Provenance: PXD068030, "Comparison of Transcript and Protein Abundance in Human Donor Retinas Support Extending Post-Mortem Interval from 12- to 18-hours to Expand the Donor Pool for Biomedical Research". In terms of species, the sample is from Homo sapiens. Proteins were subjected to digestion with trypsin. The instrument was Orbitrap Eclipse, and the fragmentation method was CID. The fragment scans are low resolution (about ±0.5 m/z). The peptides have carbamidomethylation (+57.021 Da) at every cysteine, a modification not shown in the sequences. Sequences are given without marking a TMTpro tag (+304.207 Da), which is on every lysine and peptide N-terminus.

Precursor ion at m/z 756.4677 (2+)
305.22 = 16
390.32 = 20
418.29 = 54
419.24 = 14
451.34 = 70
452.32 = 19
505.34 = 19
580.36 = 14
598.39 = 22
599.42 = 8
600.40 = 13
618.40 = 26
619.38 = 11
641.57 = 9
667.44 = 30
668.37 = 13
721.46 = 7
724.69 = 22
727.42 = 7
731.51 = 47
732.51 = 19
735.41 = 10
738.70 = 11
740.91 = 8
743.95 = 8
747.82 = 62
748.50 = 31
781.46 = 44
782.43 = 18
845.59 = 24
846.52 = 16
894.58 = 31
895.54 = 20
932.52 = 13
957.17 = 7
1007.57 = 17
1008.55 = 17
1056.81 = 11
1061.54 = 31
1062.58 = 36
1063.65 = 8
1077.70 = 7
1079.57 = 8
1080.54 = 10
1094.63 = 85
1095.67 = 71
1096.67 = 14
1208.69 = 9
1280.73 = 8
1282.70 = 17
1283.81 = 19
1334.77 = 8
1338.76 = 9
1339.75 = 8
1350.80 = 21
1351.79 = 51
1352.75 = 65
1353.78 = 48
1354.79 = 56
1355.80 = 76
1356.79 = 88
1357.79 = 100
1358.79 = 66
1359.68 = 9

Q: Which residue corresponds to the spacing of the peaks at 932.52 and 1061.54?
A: The gap is 129.02, which matches glutamate (E), residue mass 129.04.

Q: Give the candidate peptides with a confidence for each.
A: ISLLNSEK
Estimated probability: 0.99

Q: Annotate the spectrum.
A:
ion	m/z
a1+	390.32
b1+	418.29
b1+ isotope	419.24
y1+	451.34
y1+ isotope	452.32
b2+	505.34
y2+	580.36
b3-H2O+	600.40
b3+	618.40
b3+ isotope	619.38
y3+	667.44
y3+ isotope	668.37
b4+	731.51
b4+ isotope	732.51
parent-H2O++	747.82
y4+	781.46
y4+ isotope	782.43
b5+	845.59
b5+ isotope	846.52
y5+	894.58
y5+ isotope	895.54
b6+	932.52
y6+	1007.57
b7+	1061.54
y7-NH3+	1077.70
y7+	1094.63
y7+ isotope	1095.67

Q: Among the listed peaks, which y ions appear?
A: y1, y2, y3, y4, y5, y6 and y7.

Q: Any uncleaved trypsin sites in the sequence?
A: It has none.